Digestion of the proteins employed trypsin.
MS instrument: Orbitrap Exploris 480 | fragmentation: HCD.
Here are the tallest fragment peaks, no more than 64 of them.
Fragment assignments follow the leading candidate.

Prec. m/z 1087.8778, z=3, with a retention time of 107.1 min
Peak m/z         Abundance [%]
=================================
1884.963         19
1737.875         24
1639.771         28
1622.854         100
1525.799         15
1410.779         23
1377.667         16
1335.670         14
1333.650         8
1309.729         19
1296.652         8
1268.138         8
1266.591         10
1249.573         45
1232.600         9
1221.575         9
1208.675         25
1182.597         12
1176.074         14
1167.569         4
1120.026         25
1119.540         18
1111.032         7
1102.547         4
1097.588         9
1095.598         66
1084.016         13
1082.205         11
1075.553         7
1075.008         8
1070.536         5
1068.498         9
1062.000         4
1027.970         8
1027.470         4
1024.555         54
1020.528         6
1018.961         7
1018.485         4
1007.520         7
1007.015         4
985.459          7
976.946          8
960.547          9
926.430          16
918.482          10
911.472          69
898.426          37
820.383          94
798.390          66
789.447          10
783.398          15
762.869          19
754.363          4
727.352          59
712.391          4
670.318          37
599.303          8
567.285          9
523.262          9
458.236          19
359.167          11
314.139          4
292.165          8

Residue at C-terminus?
The residue is arginine (R).

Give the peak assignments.
internal-YK at 292.165 | b3 at 359.167 | b4 at 458.236 | y4 at 523.262 | internal-PDTTLA at 599.303 | b6 at 670.318 | y6 at 727.352 | b13-NH3(2+) at 754.363 | b13(2+) at 762.869 | b7 at 783.398 | y7 at 798.390 | b14(2+) at 820.383 | b8 at 898.426 | y8 at 911.472 | b16(2+) at 926.430 | b17(2+) at 976.946 | b9 at 985.459 | y18(2+) at 1007.015 | y9-NH3 at 1007.520 | b18-NH3(2+) at 1018.961 | y27(3+) at 1020.528 | y9 at 1024.555 | b18(2+) at 1027.470 | b18(2+) isotope at 1027.970 | b10-H2O at 1068.498 | b19-H2O(2+) at 1075.008 | prec-NH3(3+) at 1082.205 | b19(2+) at 1084.016 | y10 at 1095.598 | b20-NH3(2+) at 1111.032 | b20(2+) at 1119.540 | b21-NH3(2+) at 1167.569 | b21(2+) at 1176.074 | y21(2+) at 1182.597 | y11 at 1208.675 | a11 at 1221.575 | b22(2+) at 1232.600 | b11 at 1249.573 | b23(2+) at 1268.138 | b24(2+) at 1296.652 | y12 at 1309.729 | b12 at 1377.667 | y13 at 1410.779 | y14 at 1525.799 | y15 at 1622.854 | b14 at 1639.771 | y16 at 1737.875 | y17 at 1884.963

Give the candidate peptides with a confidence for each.
SDRVPDIDSTYKFDPDTTLAILAGFAYNR, high, 99%